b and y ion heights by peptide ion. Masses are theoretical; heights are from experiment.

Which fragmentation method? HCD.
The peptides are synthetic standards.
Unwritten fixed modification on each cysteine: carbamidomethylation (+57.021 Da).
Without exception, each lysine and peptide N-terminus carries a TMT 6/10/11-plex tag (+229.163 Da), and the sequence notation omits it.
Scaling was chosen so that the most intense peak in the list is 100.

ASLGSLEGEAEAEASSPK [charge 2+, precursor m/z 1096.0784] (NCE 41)
301.207,31% [b1] 376.276,22% [y1] 388.239,45% [b2] 473.328,100% [y2] 501.323,18% [b3] 558.345,24% [b4] 560.361,16% [y3] 645.377,36% [b5] 647.393,12% [y4] 718.430,12% [y5]
758.461,14% [b6] 847.472,4% [y6] 887.504,16% [b7] 918.509,5% [y7] 944.525,9% [b8] 1047.552,1% [y8] 1073.568,11% [b9] 1118.589,3% [y9] 1144.605,4% [b10] 1273.647,6% [b11]
1304.653,1% [y11] 1344.684,2% [b12] 1473.727,2% [b13]

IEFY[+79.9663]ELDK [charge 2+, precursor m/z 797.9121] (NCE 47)
343.254,72% [b1] 376.276,100% [y1] 472.297,81% [b2] 491.303,24% [y2] 604.387,16% [y3] 619.365,31% [b3] 733.429,7% [y4] 862.395,10% [b4] 991.438,9% [b5]

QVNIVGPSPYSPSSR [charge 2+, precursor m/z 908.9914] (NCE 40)
175.119,23% [y1] 262.151,6% [y2] 349.183,2% [y3] 358.229,98% [b1] 397.196,1% [y7++] 446.236,21% [y4] 457.297,36% [b2] 533.268,10% [y5] 571.340,100% [b3] 684.424,40% [b4]
696.331,2% [y6] 783.493,23% [b5] 793.384,17% [y7] 840.514,14% [b6] 880.416,3% [y8] 977.469,12% [y9] 1024.599,5% [b8] 1034.490,31% [y10] 1133.559,19% [y11] 1246.643,7% [y12]
1360.686,10% [y13] 1459.754,7% [y14]

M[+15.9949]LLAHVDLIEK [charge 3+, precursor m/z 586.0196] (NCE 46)
366.247,5% [y4++] 376.276,90% [y1] 377.206,36% [b1] 406.239,15% [b5++] 455.773,1% [b6++] 490.290,59% [b2] 505.318,100% [y2] 513.286,17% [b7++] 603.374,73% [b3] 618.402,51% [y3]
674.411,95% [b4] 731.486,28% [y4] 811.470,4% [b5] 846.513,39% [y5] 945.582,11% [y6]

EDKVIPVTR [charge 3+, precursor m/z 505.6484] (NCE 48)
175.119,100% [y1] 276.167,12% [y2] 359.213,21% [b1] 375.235,8% [y3] 416.252,70% [b3++] 465.787,76% [b4++] 472.288,48% [y4] 474.240,60% [b2] 521.353,6% [y7++] 522.329,28% [b5++]
570.855,3% [b6++] 585.372,9% [y5] 684.440,6% [y6] 831.498,4% [b3] 930.566,2% [b4]